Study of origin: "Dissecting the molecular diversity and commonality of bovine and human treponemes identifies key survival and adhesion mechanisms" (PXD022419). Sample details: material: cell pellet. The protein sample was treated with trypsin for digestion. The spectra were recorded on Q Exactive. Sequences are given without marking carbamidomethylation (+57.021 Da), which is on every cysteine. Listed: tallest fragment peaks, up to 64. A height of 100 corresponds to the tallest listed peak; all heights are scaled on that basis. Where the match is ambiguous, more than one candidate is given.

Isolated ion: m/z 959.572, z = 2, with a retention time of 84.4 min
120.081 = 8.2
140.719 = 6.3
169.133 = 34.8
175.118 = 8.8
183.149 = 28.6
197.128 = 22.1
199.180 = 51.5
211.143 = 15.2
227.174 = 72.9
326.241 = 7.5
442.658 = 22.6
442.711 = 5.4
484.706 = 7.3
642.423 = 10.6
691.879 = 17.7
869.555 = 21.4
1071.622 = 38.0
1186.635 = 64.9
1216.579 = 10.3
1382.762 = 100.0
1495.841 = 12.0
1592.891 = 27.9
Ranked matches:
1) ILVPLPVDSDNILQIIR: 99%
Calculated monoisotopic mass: 1917.1299 Da; Explained intensity: 90%; Bonds covered: 9 of 16
Ions assigned: int(VP-CO) 169.133; y1 175.118; int(PL-CO) 183.149; int(VP) 197.128; a2 199.180; int(PL) 211.143; b2 227.174; b3 326.241; y5 642.423; y12^2 691.879; y7 869.555; y9 1071.622; y10 1186.635; y12 1382.762; y13 1495.841; y14 1592.891